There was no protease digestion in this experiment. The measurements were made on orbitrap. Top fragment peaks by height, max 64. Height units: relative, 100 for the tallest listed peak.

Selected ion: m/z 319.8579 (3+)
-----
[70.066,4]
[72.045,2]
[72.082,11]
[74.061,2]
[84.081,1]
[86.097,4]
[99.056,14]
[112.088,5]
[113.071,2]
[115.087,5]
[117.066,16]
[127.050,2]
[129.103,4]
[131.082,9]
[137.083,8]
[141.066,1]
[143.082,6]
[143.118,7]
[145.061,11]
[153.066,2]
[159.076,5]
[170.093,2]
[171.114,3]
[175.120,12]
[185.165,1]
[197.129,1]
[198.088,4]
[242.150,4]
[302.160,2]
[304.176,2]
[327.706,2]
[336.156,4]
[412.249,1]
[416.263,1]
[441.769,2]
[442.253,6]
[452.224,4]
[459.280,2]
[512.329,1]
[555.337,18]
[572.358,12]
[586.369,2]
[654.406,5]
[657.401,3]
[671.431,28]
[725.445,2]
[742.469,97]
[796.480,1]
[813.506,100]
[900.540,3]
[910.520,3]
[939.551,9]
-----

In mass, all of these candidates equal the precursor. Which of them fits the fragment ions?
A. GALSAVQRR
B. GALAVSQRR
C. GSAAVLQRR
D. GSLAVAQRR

C, that is, GSAAVLQRR.

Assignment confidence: confident
Peaks accounted for:
72.082	imm V
86.097	imm L/I
112.088	imm R-NH3
115.087	internal AA-CO
117.066	a2
127.050	b2-H2O
131.082	internal SA-CO
141.066	internal SA-H2O
143.082	internal AA
143.118	internal AV-CO
145.061	b2
159.076	internal SA
171.114	internal AV
175.120	y1
198.088	b3-H2O
242.150	internal LQ
327.706	y5-NH3++
441.769	y8-H2O++
442.253	y3-NH3
459.280	y3
555.337	y4-NH3
572.358	y4
654.406	y5-NH3
671.431	y5
725.445	y6-NH3
742.469	y6
796.480	y7-NH3
813.506	y7
900.540	y8